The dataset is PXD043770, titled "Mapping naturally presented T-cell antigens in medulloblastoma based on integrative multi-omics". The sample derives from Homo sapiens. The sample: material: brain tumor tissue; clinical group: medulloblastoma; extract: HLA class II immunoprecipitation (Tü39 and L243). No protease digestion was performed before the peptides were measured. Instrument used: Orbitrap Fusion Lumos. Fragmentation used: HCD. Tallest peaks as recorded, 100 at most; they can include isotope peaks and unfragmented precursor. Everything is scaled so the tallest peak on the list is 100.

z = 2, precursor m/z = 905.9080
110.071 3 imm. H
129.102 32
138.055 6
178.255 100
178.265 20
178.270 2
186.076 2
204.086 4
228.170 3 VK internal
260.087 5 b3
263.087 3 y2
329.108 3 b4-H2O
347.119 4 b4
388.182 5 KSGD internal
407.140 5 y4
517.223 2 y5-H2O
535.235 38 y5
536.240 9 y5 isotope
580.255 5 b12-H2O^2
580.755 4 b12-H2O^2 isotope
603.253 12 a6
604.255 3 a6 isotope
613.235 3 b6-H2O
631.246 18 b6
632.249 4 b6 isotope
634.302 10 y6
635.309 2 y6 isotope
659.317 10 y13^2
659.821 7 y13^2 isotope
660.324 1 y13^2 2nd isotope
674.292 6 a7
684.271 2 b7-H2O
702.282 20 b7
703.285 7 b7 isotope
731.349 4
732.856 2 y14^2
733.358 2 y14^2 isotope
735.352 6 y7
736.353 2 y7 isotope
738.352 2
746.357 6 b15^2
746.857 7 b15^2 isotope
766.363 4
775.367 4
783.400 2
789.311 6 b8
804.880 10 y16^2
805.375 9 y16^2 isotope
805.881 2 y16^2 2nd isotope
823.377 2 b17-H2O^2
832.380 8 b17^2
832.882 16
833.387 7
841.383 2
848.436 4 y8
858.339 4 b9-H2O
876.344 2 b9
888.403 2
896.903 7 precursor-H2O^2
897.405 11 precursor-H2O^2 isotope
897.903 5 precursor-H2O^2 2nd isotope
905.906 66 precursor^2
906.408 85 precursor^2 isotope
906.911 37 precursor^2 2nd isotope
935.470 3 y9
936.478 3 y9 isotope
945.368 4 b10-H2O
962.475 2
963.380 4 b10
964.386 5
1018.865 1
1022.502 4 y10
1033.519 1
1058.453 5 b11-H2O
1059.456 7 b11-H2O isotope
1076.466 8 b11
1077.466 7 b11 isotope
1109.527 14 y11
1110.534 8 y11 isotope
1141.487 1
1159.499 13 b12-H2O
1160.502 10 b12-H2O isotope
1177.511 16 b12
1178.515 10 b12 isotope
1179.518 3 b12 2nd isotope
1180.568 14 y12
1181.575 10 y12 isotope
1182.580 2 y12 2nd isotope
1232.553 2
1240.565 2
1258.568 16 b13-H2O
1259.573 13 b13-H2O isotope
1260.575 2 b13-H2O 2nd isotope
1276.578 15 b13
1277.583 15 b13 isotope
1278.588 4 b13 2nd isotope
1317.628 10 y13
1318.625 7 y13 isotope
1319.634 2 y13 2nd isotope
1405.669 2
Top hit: SDGSFHASSSLTVKSGDE
ID confidence: 99%
Modifications: none; Formula: C74H115N21O32; Calculated mass: 1809.8017 Da; Error: -0.1 ppm; Bonds covered: 16 of 17; Organism: Homo sapiens